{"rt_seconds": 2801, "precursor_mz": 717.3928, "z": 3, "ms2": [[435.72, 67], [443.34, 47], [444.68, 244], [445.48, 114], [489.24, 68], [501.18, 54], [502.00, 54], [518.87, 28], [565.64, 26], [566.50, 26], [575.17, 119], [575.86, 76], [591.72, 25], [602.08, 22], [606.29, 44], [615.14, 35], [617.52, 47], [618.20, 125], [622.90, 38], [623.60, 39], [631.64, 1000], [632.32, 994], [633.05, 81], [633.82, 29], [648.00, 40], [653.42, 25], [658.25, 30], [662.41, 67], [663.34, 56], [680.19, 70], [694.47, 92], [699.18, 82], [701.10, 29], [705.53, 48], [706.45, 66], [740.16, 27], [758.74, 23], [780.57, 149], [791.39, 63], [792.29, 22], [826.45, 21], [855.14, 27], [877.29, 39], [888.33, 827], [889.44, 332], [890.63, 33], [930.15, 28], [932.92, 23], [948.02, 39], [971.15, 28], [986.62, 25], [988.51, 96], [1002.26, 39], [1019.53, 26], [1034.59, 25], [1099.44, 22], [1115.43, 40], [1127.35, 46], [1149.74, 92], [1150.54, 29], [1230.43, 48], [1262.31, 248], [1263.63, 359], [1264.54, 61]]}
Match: YKKGESLDDLLPEAFAVVR
Match confidence: 99%
Lower-ranked matches: n/a
Molecular formula: C98H156N24O30; Calculated mass: 2149.1419 Da; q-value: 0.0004; Protein: Protein translocase subunit SecA (secA, A0A2T5IMH3); Species: Trichococcus patagoniensis; Observed mass: 2149.157 Da; Order not fixed by the main ion series: Y1-E5, S6-D9, F15-V18
Matched peaks:
m/z 444.68: y8++
m/z 518.87: b9++
m/z 575.17: b10++
m/z 606.29: b5
m/z 631.64: b11++
m/z 662.41: y6
m/z 780.57: b14++
m/z 791.39: y7
m/z 792.29: y7 13C
m/z 888.33: y8
m/z 988.51: b18++
m/z 1149.74: b10

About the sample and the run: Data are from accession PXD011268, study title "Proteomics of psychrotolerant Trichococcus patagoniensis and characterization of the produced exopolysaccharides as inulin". The sample originates from Trichococcus patagoniensis. Conditions of this sample: strain: DSM 18806T; material: cells; treatment: growth at 30 °C; extract: French press lysate, in-gel tryptic digest; fraction: gel slice a. Proteolysis was carried out with trypsin. Data were collected with CID fragmentation on LTQ Orbitrap. Low-resolution MS/MS; allow 0.5 m/z on fragment masses.